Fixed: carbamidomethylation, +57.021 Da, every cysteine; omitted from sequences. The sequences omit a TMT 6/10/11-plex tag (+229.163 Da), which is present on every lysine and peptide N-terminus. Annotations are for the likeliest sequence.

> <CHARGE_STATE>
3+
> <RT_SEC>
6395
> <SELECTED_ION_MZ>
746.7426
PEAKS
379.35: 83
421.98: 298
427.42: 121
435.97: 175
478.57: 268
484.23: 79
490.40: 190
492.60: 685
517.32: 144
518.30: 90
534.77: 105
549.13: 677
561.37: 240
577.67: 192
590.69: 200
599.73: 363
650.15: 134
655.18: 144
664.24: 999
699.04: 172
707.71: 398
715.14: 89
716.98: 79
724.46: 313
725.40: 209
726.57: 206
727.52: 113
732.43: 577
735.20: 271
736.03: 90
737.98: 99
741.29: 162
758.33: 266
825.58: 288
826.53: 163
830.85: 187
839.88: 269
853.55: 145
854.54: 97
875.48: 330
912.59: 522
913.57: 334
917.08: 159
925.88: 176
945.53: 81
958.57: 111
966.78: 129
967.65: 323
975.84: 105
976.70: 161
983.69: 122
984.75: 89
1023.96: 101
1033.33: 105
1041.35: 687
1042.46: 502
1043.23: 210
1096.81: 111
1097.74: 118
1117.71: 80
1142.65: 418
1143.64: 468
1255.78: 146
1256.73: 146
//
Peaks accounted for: 490.40 is y4; 561.37 is y5; 724.46 is y6; 825.58 is y7; 912.59 is y8; 1142.65 is y10; 1255.78 is y11; 379.35 is b4(2+); 435.97 is b5(2+); 983.69 is b6; 492.60 is b6(2+); 1096.81 is b7; 549.13 is b7(2+); 599.73 is b8(2+); 664.24 is b9(2+); 707.71 is b10(2+); 925.88 is b14(2+); 853.55 is b5-NH3; 826.53 is y7 M+1; 854.54 is b5-NH3 M+1; 913.57 is y8 M+1; 984.75 is b6 M+1
Leading candidate: CRPNLLITESTYATTIR (99%)
Chemical formula: C94[13C]4H165N26[15N]O30S; Monoisotopic mass: 2237.2041 Da; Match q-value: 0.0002; Protein: Integrator complex subunit 11 (INTS11, Q5TA45); Protein's organism: Homo sapiens; Order not fixed by the main ion series: C1-N4, T15-R17

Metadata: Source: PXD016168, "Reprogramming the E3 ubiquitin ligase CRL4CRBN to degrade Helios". Source species: Homo sapiens. Sample details: run type: fraction series; strain: Jurkat; material: cells; health: T-cell acute lymphoblastic leukemia cell line; time: 4 hours; tmt channels: vehicle (DMSO) x3, ALV1 1 µM, ALV2 1 µM; fraction: 18. The digesting enzyme was trypsin. Tandem mass spectra were obtained on Orbitrap Fusion Lumos by means of CID fragmentation. Fragment tolerance: 0.5 m/z.